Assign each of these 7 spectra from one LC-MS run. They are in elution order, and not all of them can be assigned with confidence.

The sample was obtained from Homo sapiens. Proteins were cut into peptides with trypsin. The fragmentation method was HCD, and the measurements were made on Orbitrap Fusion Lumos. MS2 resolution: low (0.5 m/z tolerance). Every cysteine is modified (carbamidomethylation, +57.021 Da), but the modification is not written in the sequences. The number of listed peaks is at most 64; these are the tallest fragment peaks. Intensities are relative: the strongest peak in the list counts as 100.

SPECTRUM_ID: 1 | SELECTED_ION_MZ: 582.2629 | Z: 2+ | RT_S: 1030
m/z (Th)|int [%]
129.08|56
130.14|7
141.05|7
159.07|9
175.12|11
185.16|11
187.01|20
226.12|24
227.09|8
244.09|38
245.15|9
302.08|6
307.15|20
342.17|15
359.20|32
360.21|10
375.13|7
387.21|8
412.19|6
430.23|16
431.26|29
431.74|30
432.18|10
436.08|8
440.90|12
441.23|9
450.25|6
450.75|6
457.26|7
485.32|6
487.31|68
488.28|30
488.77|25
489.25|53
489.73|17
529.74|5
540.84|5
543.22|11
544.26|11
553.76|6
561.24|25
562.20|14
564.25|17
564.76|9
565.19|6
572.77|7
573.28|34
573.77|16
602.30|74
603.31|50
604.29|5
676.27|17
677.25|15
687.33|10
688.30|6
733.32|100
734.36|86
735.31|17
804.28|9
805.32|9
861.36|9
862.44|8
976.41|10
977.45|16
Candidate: GEDKMDGAPSR at M+1, probability 99%
Molecular formula: C45H75N15O19S; Calculated monoisotopic mass: 1161.5084 Da; Intensity explained: 47%; Cleavages seen: 7 of 10; Source protein: Polypyrimidine tract-binding protein 2 (PTBP2, Q9UKA9); Residues: 49-59; Taxon: Homo sapiens
Peak annotations: 175.12 -> y1, 359.20 -> y3, 487.31 -> y5, 244.09 -> y5 2+, 602.30 -> y6, 733.32 -> y7, 861.36 -> y8, 431.26 -> y8 2+, 976.41 -> y9, 488.77 -> y9 2+, 187.01 -> b2, 302.08 -> b3, 561.24 -> b5, 676.27 -> b6, 804.28 -> b8, 342.17 -> y3-NH3, 543.22 -> b5-H2O, 544.26 -> b5-NH3, 159.07 -> a2, 430.23 -> b4 or y4, 572.77 -> p-H2O 2+, 360.21 -> y3 13C, 488.28 -> y5 13C

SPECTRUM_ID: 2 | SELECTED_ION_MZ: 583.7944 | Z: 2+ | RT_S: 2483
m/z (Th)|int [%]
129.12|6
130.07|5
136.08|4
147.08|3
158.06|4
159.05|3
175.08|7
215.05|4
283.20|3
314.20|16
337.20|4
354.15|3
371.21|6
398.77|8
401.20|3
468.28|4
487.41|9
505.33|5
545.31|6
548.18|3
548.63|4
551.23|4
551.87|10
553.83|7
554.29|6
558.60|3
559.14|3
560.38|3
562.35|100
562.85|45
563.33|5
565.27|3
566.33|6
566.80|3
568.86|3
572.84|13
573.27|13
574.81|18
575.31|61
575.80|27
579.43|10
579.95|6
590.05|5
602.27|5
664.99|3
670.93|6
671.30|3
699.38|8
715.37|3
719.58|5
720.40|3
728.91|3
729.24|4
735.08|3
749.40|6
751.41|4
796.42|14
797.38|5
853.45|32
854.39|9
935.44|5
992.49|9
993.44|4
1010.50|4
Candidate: [Carbamyl]-NRGPPPSWGR, probability 80%
Peak annotations: 175.08 -> y1, 602.27 -> y5, 699.38 -> y6, 796.42 -> y7, 398.77 -> y7 2+, 853.45 -> y8, 158.06 -> b1, 314.20 -> b2, 371.21 -> b3, 468.28 -> b4, 565.27 -> b5, 749.40 -> b7, 935.44 -> b8, 992.49 -> b9, 401.20 -> y3-NH3, 354.15 -> b3-NH3, 574.81 -> p-H2O 2+, 797.38 -> y7 13C, 854.39 -> y8 13C, 993.44 -> b9 13C

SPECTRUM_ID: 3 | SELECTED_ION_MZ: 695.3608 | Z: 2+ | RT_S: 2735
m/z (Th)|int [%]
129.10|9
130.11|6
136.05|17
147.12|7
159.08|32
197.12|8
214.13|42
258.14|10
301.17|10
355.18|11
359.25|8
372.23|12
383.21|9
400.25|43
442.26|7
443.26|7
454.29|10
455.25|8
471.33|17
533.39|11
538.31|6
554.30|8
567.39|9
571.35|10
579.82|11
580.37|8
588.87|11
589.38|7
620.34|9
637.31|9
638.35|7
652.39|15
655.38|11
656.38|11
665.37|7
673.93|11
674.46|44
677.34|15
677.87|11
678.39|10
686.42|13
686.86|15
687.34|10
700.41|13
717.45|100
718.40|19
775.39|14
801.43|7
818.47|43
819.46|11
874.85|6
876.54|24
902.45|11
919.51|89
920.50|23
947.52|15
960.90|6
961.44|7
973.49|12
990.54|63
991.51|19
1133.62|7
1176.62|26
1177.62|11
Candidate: VNWATTPSSQK[Carbamyl]K, probability 85%
Molecular formula: C60H96N18O20; Calculated monoisotopic mass: 1388.7048 Da; Intensity explained: 67%; Cleavages seen: 8 of 11
Peak annotations: 147.12 -> y1, 533.39 -> y4, 620.34 -> y5, 717.45 -> y6, 359.25 -> y6 2+, 818.47 -> y7, 919.51 -> y8, 990.54 -> y9, 1176.62 -> y10, 588.87 -> y10 2+, 214.13 -> b2, 400.25 -> b3, 471.33 -> b4, 129.10 -> y1-H2O, 301.17 -> y2-NH3, 700.41 -> y6-NH3, 801.43 -> y7-NH3, 902.45 -> y8-NH3, 973.49 -> y9-NH3, 197.12 -> b2-NH3, 383.21 -> b3-NH3, 454.29 -> b4-NH3, 554.30 -> b5-H2O, 655.38 -> b6-H2O, 656.38 -> b6-NH3, 372.23 -> a3, 686.42 -> p-H2O 2+, 159.08 -> immonium W, 718.40 -> y6 13C, 819.46 -> y7 13C, 920.50 -> y8 13C, 991.51 -> y9 13C, 1177.62 -> y10 13C

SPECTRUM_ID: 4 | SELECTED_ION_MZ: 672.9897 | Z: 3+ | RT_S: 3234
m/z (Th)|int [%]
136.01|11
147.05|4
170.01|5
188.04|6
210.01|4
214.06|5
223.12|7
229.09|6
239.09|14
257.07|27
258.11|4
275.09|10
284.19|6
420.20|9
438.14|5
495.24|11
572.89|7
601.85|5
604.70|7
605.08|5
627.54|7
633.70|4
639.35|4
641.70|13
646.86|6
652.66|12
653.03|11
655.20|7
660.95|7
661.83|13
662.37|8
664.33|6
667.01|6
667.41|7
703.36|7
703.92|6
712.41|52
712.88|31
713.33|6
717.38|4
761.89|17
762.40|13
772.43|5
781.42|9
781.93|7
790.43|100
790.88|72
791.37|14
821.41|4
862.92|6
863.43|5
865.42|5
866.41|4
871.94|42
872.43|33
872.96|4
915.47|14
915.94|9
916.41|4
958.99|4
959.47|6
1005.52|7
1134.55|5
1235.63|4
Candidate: [Carbamyl]-GSSYGVTSTESYKETLHK, probability 85%
Molecular formula: C86H133N23O33; Calculated monoisotopic mass: 2015.9436 Da; Intensity explained: 50%; Cleavages seen: 13 of 17; Source protein: RNA-binding protein 10 (RBM10, P98175); Residues: 903-920; Taxon: Homo sapiens
Peak annotations: 147.05 -> y1, 284.19 -> y2, 627.54 -> y5, 1005.52 -> y8, 1134.55 -> y9, 1235.63 -> y10, 661.83 -> y11 2+, 712.41 -> y12 2+, 761.89 -> y13 2+, 790.43 -> y14 2+, 871.94 -> y15 2+, 915.47 -> y16 2+, 958.99 -> y17 2+, 188.04 -> b2, 275.09 -> b3, 438.14 -> b4, 495.24 -> b5, 653.03 -> y11-H2O 2+, 781.42 -> y14-H2O 2+, 170.01 -> b2-H2O, 257.07 -> b3-H2O, 420.20 -> b4-H2O, 865.42 -> b9-H2O, 136.01 -> immonium Y

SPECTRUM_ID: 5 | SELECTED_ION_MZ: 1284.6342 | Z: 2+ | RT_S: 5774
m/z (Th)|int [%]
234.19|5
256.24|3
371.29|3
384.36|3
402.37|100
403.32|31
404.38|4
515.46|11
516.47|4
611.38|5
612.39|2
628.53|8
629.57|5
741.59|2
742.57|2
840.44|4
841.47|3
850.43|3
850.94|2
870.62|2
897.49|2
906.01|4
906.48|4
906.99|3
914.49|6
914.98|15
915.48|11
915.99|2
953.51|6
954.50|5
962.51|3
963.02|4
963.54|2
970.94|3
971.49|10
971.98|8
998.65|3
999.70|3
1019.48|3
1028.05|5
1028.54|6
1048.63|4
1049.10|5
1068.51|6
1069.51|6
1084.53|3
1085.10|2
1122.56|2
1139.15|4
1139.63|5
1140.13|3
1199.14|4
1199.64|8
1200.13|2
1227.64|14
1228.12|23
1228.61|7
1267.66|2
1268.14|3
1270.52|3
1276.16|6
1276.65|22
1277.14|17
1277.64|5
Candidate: NGPGFHN[Deamidated]DIDSNSTIQEILIPASK, probability 35%; N[Deamidated]GPGFHNDIDSNSTIQEILIPASK, probability 20%
Too few site-determining ions to place the modification firmly.
Peak annotations (best match): 234.19 -> y2, 402.37 -> y4, 515.46 -> y5, 628.53 -> y6, 741.59 -> y7, 870.62 -> y8, 998.65 -> y9, 1048.63 -> y19 2+, 1227.64 -> y23 2+, 840.44 -> b8, 953.51 -> b9, 1068.51 -> b10, 384.36 -> y4-H2O, 611.38 -> y6-NH3, 403.32 -> y4 13C, 516.47 -> y5 13C, 612.39 -> y6-NH3 13C

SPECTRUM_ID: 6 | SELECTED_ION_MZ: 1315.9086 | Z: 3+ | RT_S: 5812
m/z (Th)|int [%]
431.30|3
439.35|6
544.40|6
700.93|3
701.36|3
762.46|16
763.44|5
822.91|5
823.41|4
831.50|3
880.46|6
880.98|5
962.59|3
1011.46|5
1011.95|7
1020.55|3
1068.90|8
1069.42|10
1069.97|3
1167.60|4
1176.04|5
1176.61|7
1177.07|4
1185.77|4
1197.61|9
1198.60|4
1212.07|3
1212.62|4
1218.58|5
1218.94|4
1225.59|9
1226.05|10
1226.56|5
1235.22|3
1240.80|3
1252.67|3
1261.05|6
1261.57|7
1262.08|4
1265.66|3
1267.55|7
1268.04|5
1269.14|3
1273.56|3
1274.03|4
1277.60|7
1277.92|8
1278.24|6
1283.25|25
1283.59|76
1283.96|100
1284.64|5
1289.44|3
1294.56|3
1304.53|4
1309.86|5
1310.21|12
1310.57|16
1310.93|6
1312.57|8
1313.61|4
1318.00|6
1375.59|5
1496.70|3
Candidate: RGRS[Phospho]PQPPAEEDEDDFDDTLVAIDTYNCDLHFK, probability 85%
Molecular formula: C165H246N45O64PS; Calculated monoisotopic mass: 3944.6837 Da; Intensity explained: 35%; Cleavages seen: 9 of 32; Source protein: Heterogeneous nuclear ribonucleoprotein U-like protein 1 (HNRNPUL1, Q9BUJ2); Residues: 191-223; Taxon: Homo sapiens
Peak annotations: 431.30 -> y3, 544.40 -> y4, 1197.61 -> y9, 1312.57 -> y10, 1496.70 -> y12, 762.46 -> b6, 1068.90 -> b18 2+, 1176.04 -> b20 2+, 1225.59 -> b21 2+, 1261.05 -> b22 2+, 1294.56 -> y10-H2O, 439.35 -> b4-H3PO4, 962.59 -> b17-H3PO4 2+, 1212.07 -> b22-H3PO4 2+, 1283.59 -> p-H3PO4 3+, 1310.21 -> p-H2O 3+, 763.44 -> b6 13C, 1198.60 -> y9 13C, 1313.61 -> y10 13C

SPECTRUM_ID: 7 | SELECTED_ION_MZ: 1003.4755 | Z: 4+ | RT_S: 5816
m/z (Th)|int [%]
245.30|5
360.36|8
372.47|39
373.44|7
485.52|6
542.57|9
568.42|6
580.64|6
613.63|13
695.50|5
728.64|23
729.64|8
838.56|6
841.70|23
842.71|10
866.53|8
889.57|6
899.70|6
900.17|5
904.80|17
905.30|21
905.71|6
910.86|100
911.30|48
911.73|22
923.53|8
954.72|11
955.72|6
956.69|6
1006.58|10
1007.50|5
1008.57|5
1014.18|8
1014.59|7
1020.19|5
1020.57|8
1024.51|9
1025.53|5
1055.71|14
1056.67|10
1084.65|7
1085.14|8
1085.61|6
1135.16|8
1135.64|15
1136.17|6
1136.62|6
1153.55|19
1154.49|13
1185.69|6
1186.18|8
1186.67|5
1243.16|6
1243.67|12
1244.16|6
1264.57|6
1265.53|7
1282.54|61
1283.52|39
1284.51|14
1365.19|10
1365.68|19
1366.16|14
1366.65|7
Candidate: [Carbamyl]-ATEHVNGNGTEEPM[Oxidation]DTTSAVIHSENFQTLLDAGLPQK, probability 50%
Peak annotations: 372.47 -> y3, 485.52 -> y4, 542.57 -> y5, 613.63 -> y6, 728.64 -> y7, 841.70 -> y8, 954.72 -> y9, 1055.71 -> y10, 899.70 -> y16 2+, 1135.16 -> y21 2+, 1365.19 -> y25 2+, 910.86 -> y25 3+, 695.50 -> b6, 866.53 -> b8, 923.53 -> b9, 1153.55 -> b11, 1282.54 -> b12, 1006.58 -> b10-H2O, 838.56 -> a8, 1024.51 -> b10 or y28-H2O 3+, 373.44 -> y3 13C, 729.64 -> y7 13C, 842.71 -> y8 13C, 955.72 -> y9 13C, 1007.50 -> b10-H2O 13C, 1056.67 -> y10 13C, 1154.49 -> b11 13C, 1283.52 -> b12 13C